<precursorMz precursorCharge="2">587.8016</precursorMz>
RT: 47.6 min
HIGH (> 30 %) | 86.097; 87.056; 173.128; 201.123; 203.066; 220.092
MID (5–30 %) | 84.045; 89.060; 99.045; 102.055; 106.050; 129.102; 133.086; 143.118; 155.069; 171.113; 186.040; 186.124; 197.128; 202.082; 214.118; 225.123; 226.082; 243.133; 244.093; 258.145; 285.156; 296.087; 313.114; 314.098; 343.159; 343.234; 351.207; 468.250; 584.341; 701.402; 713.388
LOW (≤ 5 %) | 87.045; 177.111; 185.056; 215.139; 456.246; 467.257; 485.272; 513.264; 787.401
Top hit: SLGLNVELENS
Chance of being right: 0.99
Mods: none
Chemical formula: C49H83N13O20
Cleavages seen: 7 of 10
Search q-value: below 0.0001
Taxon: Caulobacter vibrioides
Measured neutral mass: 1173.589 Da
Marked peaks: a2 = 173.128, immonium L/I = 86.097, y2-NH3 = 203.066, immonium N = 87.056, y2 = 220.092, b2 = 201.123, immonium E = 102.055, b3 = 258.145, y1 = 106.050, y2-H2O = 202.082, int(EL) = 243.133, immonium E-H2O = 84.045, int(NVE) = 343.159, int(GLN) = 285.156, int(LG-CO) = 143.118, int(NV) = 214.118, int(EN-H2O) = 226.082, int(LG) = 171.113, b6 = 584.341, b5-NH3 = 468.250, int(NV-CO) = 186.124, int(EL-H2O) = 225.123, b7 = 713.388, int(EN) = 244.093, b5 = 485.272, int(EL-CO) = 215.139, int(LNVE) = 456.246, b5-H2O = 467.257

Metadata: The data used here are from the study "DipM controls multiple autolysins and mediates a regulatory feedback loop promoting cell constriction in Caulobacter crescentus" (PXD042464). Origin (species): Caulobacter vibrioides. Conditions of this sample: strain: NA1000 derivative; material: cells; extract: anti-FLAG co-immunoprecipitation after formaldehyde crosslinking. Digestion of the proteins employed trypsin. MS/MS on Q Exactive Plus, fragmentation by HCD.